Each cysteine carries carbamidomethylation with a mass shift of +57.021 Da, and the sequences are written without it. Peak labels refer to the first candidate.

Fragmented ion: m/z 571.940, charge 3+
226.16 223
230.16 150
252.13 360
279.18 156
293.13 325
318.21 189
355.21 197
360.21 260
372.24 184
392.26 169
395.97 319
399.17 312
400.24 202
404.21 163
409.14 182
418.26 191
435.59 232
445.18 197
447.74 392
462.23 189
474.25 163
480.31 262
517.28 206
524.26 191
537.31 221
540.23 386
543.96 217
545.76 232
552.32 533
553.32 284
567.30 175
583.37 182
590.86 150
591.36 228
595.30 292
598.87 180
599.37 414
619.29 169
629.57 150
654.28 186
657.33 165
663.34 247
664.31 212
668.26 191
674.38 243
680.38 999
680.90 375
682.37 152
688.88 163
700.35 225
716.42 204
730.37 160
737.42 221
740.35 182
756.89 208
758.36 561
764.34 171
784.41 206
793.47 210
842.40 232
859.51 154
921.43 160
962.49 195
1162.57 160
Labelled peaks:
y5 680.38
b6 758.36
y4 552.32
b5 595.30
b10++ or y5-NH3 663.34
y6 793.47
b12++ 784.41
b4 524.26
y3-NH3 372.24
b6-H2O 740.35
b7 921.43
b9 1162.57
a2 230.16
Peptide candidates:
1) AWEHAYYLQYQNK - 0.99
Mods: none | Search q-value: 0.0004 | Source protein: Superoxide dismutase [Mn], mitochondrial (SOD2, P00447) | Species: Saccharomyces cerevisiae | Precursor neutral mass: 1712.798 Da

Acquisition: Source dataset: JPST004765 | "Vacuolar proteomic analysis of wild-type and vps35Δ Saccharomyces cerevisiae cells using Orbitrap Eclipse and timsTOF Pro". In terms of species, the sample is from Saccharomyces cerevisiae. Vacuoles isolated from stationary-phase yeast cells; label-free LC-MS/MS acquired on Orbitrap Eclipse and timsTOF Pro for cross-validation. Experimental condition: strain: BY4741; material: isolated vacuoles; genotype: wild type; time: stationary phase. Enzymatic digestion was performed using trypsin. Low-resolution MS/MS; allow 0.5 m/z on fragment masses.